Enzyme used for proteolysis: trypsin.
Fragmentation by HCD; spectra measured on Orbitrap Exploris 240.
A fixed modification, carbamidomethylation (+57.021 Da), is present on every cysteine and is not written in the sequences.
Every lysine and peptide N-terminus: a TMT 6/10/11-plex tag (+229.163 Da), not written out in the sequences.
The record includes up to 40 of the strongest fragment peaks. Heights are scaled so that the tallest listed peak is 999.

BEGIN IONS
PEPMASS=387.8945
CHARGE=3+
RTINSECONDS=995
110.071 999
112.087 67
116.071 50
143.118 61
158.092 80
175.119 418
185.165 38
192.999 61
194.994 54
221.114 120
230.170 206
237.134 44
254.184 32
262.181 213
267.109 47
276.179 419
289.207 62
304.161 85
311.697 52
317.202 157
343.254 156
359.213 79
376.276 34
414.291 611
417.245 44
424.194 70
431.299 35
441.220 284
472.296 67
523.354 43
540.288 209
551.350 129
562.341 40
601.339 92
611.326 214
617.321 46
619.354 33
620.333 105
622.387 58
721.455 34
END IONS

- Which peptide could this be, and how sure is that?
  - LAHAVHER | 0.99

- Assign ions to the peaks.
  110.071 = imm(H); 414.291 = b2+; 276.179 = b3++; 175.119 = y1+; 441.220 = y3+; 611.326 = y5+; 540.288 = y4+; 230.170 = whole tag; 343.254 = b1+; 551.350 = b3+; 221.114 = y3++; 304.161 = y2+; 158.092 = y1-NH3+; 424.194 = y3-NH3+; 112.087 = imm(R-NH3); 622.387 = b4+; 311.697 = b4++; 267.109 = int HE; 237.134 = int VH; 523.354 = a3+; 721.455 = b5+

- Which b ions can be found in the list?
  b1, b2, b3, b4 and b5.